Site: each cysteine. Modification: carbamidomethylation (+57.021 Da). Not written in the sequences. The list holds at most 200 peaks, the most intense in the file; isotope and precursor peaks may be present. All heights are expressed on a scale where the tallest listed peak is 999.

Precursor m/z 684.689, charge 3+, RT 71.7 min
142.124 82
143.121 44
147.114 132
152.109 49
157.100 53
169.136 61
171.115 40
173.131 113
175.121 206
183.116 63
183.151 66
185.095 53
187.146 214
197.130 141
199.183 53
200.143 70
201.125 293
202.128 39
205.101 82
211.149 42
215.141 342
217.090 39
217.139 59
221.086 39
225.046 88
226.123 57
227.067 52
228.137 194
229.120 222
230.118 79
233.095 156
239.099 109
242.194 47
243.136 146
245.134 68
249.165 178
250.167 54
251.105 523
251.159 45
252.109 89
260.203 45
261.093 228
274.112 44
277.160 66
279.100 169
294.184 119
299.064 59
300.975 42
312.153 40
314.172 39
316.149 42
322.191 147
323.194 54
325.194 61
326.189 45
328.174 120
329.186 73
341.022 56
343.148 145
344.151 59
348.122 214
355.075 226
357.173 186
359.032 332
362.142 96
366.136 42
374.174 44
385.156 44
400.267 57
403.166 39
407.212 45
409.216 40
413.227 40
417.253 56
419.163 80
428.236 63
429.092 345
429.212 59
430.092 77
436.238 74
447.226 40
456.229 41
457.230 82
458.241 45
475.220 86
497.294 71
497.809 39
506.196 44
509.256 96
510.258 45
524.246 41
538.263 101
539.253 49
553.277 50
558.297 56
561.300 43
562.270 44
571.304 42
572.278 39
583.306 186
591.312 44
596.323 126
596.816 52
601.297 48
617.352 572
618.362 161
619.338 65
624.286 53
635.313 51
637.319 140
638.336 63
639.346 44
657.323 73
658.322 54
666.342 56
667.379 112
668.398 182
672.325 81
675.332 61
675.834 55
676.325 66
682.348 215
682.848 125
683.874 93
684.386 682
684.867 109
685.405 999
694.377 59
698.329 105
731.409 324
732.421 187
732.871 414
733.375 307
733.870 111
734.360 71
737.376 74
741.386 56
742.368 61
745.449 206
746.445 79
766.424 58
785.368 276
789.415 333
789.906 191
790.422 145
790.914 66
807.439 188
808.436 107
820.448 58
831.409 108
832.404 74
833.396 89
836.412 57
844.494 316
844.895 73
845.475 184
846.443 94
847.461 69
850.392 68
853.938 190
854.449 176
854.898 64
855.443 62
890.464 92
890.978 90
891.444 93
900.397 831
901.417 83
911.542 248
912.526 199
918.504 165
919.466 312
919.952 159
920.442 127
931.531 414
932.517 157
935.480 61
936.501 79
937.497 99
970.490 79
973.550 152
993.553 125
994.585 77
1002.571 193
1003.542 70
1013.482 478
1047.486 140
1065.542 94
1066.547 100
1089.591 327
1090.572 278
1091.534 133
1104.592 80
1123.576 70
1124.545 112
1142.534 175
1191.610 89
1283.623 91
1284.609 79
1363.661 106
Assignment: LTMELTGDSMEVKPIMTR
Assignment confidence: confident
Modifications: none; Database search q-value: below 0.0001; Neutral mass: 2051.045 Da; Order taken from the database: L1-T2, G7-D8, E11-V12, P14-I15, M16-T17
Ion assignments:
* 617.352 = y5
* 732.871 = y13++
* 215.141 = b2
* 789.415 = y14++
* 919.466 = y16++
* 733.375 = y13++ isotope
* 682.348 = y12++
* 187.146 = a2
* 745.449 = y6
* 175.121 = y1
* 853.938 = y15++
* 973.550 = y8
* 197.130 = b2-H2O
* 596.323 = y10++
* 682.848 = y12++ isotope
* 328.174 = b3-H2O
* 733.870 = y13++ 2nd isotope
* 1363.661 = y12
* 362.142 = int. TME
* 1191.610 = y10
* 475.220 = b4
* 1104.592 = y9
* 407.212 = y3

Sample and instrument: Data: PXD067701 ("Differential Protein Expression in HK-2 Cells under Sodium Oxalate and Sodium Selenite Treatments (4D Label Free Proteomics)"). The sample is from Homo sapiens. The sample: strain: HK-2; material: cells. Digestion protease: trypsin. Fragmentation was carried out by HCD, with Q Exactive as the instrument.